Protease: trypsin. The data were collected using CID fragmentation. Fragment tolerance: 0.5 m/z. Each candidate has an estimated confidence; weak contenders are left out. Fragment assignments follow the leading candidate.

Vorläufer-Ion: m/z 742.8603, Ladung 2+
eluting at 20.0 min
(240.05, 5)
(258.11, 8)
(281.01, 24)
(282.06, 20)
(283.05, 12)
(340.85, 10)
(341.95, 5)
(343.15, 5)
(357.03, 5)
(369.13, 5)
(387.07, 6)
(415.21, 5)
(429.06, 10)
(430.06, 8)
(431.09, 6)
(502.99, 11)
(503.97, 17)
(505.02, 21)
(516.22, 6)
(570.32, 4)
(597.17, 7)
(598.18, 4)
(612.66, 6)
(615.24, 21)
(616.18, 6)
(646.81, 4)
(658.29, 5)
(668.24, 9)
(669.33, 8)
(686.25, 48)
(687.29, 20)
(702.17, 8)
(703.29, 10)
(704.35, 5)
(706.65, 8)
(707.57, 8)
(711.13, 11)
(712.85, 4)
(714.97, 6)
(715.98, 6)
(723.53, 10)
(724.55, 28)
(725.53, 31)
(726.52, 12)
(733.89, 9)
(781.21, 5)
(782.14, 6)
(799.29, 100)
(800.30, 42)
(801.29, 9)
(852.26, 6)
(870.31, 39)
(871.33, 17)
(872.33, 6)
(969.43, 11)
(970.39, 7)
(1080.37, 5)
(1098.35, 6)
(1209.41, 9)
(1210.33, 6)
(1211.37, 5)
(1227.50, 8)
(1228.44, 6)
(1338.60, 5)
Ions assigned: 702.17 = y6, 799.29 = y7, 870.31 = y8, 969.43 = y9, 1098.35 = y10, 1227.50 = y11, 258.11 = b2, 615.24 = b5, 686.25 = b6, 1209.41 = b11, 781.21 = y7-H2O, 240.05 = b2-H2O, 369.13 = b3-H2O, 597.17 = b5-H2O, 668.24 = b6-H2O, 658.29 = a6, 733.89 = precursor-H2O++, 616.18 = b5 isotope, 687.29 = b6 isotope, 800.30 = y7 isotope, 871.33 = y8 isotope, 970.39 = y9 isotope, 1210.33 = b11 isotope, 1228.44 = y11 isotope
Possible sequences:
1. KEEEVAPPAEEEK [99%]
Mods: none | Molecular formula: C63H101N15O26 | Calculated mass: 1483.7042 Da | Precursor error: +1.2 ppm | Explained intensity: 52% | Bond coverage: 7 of 12 | Measured neutral mass: 1483.706 Da | Stretches of unproven order: K1-E2, P8-E11, E12-K13